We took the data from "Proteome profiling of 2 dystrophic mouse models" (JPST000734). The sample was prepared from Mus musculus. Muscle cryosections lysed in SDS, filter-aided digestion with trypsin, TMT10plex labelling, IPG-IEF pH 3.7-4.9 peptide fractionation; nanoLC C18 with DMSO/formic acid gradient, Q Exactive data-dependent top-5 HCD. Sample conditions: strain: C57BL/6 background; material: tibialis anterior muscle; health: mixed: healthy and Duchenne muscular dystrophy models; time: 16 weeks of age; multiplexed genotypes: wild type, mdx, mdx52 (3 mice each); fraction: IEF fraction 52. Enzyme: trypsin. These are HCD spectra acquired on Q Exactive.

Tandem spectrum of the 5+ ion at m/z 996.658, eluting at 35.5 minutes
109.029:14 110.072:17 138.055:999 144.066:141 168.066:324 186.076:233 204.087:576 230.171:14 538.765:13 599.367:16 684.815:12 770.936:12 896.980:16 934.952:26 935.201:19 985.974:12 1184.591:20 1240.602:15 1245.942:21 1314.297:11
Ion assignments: none made
Call: no reliable match